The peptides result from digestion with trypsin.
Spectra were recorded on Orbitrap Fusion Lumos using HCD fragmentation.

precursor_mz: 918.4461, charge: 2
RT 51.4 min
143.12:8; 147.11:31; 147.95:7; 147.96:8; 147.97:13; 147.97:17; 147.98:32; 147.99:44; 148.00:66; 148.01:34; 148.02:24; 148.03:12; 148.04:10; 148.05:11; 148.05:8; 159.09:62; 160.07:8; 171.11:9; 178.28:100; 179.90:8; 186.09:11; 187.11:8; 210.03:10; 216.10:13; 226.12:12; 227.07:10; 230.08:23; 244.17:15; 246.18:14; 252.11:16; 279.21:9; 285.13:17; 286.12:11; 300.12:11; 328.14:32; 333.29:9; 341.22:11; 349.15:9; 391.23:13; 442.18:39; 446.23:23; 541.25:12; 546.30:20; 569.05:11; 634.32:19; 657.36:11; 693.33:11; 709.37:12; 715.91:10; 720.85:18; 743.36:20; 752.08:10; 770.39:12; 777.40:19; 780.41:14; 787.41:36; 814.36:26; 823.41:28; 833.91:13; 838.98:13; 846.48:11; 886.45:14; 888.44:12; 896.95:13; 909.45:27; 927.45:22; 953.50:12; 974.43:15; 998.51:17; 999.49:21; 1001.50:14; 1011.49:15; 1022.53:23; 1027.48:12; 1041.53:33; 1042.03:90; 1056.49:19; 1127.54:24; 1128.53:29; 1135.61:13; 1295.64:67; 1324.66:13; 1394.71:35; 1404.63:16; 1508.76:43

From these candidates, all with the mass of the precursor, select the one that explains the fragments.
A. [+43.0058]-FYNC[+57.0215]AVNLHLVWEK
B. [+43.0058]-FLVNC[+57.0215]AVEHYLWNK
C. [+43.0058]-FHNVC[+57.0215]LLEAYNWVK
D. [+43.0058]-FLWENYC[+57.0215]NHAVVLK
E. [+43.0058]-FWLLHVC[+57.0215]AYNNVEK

The answer is C. Matching b and y ions: 2 for A, 2 for B, 20 for C, 2 for D and 3 for E.

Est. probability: 0.85
Assignments: 147.11 y1, 159.09 Imm-W, 246.18 y2, 328.14 b2, 349.15 internal AYN, 442.18 b3, 446.23 y7-H2O^2+, 541.25 b4, 546.30 y4, 709.37 y5, 780.41 y6, 814.36 b6, 823.41 y13^2+, 909.45 y7, 927.45 b7, 1022.53 y8, 1056.49 b8, 1127.54 b9, 1135.61 y9, 1295.64 y10, 1394.71 y11, 1404.63 b11, 1508.76 y12